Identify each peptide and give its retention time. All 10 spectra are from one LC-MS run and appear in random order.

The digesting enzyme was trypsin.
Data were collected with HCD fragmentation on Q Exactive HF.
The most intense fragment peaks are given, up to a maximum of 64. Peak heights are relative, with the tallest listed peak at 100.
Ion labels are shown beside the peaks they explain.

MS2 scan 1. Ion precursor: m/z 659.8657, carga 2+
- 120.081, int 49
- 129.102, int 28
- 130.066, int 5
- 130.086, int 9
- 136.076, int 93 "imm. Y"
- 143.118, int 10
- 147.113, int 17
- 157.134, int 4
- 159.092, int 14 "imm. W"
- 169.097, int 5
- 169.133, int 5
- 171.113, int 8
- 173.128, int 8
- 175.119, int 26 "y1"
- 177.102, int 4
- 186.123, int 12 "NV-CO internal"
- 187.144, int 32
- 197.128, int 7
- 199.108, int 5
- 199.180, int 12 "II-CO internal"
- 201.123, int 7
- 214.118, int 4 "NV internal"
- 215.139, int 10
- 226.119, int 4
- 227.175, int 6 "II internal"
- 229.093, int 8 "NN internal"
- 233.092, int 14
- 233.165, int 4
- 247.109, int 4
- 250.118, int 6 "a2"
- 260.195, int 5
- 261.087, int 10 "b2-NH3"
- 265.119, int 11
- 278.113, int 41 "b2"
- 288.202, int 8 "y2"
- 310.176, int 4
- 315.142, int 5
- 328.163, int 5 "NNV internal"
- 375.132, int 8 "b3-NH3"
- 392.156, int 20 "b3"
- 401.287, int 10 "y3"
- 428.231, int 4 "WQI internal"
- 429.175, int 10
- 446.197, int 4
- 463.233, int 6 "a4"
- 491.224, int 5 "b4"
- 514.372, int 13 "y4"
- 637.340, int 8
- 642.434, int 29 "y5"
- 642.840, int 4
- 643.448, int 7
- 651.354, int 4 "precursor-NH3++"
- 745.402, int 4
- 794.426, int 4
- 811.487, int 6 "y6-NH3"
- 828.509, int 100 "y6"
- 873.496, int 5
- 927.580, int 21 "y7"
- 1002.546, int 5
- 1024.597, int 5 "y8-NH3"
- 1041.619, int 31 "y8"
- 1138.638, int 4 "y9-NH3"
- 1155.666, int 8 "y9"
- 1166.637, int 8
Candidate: YNNVWQIIIR (high)
Recorded at 45.5 min

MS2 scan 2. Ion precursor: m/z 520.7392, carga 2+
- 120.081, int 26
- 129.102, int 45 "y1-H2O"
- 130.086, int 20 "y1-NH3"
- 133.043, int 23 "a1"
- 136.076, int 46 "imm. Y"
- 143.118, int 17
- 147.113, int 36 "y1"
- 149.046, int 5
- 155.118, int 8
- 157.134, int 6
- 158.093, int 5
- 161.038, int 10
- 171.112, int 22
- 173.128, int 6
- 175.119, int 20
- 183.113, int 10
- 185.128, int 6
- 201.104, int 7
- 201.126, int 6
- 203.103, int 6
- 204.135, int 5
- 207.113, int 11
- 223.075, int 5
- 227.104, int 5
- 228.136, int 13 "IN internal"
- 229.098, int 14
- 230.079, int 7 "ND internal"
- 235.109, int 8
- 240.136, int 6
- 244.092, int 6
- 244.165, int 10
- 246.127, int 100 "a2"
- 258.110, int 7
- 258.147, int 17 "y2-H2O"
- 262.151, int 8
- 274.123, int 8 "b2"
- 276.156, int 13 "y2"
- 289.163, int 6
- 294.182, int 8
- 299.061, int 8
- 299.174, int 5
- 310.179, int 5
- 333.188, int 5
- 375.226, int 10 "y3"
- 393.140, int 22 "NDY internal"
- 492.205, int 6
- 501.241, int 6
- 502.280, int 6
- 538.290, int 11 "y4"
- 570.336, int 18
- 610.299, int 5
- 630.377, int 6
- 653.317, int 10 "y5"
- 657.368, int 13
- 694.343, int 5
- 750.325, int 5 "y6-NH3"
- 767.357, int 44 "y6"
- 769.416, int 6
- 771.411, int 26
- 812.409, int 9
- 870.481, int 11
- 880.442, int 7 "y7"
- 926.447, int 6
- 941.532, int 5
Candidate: C[Carbamidomethyl]INDYVEK (high)
Recorded at 21.4 min

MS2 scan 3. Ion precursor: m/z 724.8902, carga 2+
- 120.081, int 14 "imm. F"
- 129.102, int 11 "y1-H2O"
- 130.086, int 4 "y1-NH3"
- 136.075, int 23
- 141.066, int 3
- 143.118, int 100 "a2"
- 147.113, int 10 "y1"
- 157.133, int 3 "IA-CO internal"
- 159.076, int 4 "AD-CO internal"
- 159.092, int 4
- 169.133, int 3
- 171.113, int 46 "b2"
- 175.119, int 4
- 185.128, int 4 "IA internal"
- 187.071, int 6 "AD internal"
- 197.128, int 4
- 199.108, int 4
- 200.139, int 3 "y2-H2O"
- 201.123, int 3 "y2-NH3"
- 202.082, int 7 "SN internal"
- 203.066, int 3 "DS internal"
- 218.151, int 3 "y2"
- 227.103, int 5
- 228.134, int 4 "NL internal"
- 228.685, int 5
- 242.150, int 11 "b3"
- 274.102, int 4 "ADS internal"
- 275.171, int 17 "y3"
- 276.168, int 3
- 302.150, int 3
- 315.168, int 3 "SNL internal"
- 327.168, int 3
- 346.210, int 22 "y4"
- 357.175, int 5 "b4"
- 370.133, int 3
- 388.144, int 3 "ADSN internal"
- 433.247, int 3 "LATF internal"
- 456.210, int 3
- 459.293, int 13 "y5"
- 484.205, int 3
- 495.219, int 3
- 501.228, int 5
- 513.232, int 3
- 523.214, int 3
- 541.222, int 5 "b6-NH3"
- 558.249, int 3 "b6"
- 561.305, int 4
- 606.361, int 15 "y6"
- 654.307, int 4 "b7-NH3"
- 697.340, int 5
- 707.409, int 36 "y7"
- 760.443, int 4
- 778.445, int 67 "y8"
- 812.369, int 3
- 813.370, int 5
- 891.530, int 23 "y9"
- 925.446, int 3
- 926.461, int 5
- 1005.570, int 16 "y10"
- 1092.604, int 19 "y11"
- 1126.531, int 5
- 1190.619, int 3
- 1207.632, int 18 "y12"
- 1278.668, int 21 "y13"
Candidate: GIADSNLATFLAGAK (high)
Recorded at 44.1 min

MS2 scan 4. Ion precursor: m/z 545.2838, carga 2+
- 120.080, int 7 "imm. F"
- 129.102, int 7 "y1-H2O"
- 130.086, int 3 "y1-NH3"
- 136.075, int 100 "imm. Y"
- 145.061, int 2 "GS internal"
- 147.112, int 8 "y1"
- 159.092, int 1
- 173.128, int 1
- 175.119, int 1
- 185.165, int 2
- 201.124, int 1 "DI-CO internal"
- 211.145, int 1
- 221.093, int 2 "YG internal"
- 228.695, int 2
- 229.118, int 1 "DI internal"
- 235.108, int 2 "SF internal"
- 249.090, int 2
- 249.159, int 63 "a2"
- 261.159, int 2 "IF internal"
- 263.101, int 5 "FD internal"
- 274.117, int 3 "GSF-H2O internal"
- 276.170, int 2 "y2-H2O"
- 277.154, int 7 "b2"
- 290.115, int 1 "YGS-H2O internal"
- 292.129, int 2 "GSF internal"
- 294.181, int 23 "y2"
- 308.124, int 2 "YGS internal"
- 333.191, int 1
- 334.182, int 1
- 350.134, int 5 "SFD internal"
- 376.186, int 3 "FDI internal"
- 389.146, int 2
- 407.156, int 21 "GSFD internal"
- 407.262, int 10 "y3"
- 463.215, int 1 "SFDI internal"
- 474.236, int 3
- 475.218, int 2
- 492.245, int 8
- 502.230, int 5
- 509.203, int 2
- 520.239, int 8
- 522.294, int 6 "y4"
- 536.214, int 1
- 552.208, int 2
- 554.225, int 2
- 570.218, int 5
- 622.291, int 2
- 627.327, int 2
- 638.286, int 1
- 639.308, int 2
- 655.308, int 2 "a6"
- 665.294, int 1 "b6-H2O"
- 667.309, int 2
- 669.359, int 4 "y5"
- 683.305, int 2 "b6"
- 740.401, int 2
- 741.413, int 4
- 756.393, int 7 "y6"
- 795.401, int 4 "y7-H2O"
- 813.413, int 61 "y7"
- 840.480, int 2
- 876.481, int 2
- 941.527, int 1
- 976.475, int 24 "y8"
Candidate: LYGSFDIFK (high)
Recorded at 43.3 min

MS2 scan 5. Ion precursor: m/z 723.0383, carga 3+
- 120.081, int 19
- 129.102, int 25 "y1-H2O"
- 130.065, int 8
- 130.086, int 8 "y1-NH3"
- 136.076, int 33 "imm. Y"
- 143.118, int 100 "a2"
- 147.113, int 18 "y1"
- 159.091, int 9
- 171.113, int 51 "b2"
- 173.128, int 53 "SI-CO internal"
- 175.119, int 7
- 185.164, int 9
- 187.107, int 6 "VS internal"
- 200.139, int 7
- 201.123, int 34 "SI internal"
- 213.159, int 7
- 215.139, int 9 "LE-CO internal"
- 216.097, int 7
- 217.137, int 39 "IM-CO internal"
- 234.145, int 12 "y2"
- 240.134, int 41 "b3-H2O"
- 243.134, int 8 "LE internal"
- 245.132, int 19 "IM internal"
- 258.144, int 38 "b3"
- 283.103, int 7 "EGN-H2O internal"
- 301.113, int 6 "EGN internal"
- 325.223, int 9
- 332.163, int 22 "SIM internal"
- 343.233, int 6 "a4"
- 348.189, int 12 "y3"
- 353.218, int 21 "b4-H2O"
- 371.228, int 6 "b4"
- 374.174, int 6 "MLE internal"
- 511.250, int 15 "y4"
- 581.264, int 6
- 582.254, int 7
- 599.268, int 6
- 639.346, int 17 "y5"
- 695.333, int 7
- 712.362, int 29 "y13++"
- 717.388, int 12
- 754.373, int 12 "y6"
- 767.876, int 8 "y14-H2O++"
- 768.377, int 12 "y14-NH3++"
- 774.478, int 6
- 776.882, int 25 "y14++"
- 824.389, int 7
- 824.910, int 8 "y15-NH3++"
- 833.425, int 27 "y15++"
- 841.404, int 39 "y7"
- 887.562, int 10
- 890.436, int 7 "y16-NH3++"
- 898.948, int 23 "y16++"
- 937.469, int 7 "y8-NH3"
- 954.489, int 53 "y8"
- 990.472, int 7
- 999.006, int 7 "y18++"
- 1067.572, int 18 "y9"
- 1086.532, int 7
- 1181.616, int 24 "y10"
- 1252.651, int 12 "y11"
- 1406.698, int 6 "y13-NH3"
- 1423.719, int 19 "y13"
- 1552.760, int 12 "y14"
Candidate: AVSIMLEGNANILSDKYNSK (high)
Recorded at 38.3 min

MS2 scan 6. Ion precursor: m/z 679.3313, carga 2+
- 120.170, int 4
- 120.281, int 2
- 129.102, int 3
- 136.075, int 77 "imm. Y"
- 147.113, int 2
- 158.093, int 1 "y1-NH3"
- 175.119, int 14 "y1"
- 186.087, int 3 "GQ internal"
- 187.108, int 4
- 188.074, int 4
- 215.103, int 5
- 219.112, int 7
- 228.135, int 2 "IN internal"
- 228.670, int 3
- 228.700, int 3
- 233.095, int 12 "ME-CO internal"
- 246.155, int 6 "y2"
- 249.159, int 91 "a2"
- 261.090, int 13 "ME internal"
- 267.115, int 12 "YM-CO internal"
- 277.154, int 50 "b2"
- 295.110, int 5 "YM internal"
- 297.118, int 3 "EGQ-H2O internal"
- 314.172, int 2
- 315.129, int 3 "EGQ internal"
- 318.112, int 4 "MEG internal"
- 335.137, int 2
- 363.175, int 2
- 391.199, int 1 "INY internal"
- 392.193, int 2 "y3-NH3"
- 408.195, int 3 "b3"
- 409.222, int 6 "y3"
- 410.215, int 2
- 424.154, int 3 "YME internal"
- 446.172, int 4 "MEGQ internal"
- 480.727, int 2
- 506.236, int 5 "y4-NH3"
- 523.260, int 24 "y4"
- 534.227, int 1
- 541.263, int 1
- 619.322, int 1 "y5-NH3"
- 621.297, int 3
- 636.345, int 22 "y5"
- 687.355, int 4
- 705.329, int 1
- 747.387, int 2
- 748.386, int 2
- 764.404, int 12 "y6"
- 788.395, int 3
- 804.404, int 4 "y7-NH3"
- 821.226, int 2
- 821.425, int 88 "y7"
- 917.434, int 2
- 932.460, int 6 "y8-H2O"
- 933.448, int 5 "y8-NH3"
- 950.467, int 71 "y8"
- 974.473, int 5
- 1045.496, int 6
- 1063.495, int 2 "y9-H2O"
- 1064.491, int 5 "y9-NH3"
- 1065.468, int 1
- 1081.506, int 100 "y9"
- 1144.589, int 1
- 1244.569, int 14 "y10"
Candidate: LYMEGQINYAR (high)
Recorded at 32.2 min

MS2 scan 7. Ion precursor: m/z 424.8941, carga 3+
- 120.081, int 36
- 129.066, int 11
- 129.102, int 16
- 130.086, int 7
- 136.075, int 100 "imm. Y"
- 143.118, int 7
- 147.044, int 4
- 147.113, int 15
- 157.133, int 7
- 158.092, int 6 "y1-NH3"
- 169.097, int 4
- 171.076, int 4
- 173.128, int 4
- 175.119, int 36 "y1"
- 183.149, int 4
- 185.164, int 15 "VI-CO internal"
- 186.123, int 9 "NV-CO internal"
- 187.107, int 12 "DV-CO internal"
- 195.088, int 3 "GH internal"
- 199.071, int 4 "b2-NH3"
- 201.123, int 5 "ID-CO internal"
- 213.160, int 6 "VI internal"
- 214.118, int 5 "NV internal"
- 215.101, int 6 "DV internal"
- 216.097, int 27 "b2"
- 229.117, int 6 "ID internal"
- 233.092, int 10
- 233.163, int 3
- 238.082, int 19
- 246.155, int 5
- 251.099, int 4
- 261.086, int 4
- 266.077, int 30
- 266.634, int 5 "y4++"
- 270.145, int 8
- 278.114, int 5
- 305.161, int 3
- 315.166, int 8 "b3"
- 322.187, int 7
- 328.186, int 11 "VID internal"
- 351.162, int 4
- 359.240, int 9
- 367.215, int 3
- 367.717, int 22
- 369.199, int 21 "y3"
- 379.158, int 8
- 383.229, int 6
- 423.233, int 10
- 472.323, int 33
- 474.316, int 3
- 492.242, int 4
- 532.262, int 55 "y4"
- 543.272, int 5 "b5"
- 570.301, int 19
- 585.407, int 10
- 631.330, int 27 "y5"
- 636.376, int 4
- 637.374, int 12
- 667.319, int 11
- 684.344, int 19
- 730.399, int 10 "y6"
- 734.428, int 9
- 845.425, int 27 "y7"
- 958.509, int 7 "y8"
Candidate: TNVIDVVYGHR (high)
Recorded at 33.9 min

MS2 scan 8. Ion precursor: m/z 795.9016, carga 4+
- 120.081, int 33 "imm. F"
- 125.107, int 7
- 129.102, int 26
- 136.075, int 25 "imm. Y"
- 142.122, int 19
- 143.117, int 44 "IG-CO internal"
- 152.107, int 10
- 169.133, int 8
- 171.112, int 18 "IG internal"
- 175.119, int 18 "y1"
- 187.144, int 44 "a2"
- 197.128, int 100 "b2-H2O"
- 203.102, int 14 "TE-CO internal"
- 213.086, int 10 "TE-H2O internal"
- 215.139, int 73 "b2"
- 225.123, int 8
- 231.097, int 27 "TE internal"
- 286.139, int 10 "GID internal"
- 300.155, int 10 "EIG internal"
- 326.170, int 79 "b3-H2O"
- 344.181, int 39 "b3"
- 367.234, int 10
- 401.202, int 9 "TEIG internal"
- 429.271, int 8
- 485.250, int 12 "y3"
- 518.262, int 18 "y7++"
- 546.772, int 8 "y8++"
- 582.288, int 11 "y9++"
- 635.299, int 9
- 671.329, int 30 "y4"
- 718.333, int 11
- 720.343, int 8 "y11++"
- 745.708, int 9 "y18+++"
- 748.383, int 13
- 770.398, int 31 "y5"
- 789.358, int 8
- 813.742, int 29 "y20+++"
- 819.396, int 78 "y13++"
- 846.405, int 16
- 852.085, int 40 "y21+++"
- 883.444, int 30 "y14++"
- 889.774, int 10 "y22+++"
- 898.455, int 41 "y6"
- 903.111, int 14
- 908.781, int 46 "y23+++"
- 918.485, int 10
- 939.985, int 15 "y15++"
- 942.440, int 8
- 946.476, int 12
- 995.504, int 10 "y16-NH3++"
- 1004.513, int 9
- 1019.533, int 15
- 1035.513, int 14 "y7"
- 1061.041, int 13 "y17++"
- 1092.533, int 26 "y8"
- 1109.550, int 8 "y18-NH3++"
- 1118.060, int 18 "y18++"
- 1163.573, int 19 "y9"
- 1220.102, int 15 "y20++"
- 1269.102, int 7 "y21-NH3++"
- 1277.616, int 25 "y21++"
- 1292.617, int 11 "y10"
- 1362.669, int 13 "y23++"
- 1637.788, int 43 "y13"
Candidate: LTEIGIDGFNNQLKPTFEAGHQVWYFR (high)
Recorded at 44.3 min

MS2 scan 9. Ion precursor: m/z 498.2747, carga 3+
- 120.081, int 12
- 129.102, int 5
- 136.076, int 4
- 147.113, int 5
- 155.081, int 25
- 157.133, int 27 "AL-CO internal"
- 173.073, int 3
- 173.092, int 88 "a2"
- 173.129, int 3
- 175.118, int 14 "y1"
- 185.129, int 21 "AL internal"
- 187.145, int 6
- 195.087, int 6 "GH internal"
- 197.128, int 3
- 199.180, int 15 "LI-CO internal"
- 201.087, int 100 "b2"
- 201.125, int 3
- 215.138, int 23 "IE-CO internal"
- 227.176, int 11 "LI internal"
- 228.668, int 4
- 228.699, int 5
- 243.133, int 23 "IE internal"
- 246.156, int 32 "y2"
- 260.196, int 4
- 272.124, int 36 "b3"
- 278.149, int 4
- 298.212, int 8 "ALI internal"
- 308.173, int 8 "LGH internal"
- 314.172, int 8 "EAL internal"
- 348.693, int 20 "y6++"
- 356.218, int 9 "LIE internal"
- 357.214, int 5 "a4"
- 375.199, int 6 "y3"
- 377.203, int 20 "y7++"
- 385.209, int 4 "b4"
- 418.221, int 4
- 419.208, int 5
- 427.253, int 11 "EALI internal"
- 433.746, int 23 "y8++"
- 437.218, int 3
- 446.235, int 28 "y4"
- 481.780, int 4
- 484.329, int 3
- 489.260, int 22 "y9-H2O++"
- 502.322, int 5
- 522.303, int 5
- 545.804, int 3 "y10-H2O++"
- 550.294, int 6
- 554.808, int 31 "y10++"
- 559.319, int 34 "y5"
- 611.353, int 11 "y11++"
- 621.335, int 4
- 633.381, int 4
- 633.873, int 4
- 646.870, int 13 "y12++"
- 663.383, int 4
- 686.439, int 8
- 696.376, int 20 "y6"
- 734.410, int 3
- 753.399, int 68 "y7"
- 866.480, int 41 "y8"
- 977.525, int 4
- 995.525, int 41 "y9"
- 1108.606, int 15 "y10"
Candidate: AEALIELGHLAEAR (high)
Recorded at 38.9 min

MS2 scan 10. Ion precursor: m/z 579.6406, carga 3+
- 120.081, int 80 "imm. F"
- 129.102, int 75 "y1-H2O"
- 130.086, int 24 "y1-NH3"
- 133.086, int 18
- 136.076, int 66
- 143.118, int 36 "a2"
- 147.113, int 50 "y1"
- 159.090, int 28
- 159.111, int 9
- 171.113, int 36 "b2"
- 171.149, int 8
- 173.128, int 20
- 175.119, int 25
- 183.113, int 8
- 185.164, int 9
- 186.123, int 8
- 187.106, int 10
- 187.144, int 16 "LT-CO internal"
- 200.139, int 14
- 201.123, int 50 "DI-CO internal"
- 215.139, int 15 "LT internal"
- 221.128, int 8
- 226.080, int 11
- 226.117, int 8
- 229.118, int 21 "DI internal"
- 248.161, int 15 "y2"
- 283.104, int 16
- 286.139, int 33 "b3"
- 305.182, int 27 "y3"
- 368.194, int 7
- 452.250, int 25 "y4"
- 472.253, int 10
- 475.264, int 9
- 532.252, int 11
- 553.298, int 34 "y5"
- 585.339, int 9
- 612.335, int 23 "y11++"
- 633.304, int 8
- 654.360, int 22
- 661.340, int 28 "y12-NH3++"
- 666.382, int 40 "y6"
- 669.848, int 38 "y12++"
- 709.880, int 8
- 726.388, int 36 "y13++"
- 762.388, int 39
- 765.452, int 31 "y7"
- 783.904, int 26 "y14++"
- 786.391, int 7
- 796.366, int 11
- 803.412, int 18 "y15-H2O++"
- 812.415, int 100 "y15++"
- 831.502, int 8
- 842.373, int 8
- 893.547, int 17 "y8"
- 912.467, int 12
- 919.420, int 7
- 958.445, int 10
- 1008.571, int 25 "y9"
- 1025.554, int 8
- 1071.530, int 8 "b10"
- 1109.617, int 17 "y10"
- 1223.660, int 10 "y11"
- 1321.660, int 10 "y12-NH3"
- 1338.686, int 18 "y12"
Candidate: LGDIDNTDKVLTFGTK (high)
Recorded at 35.8 min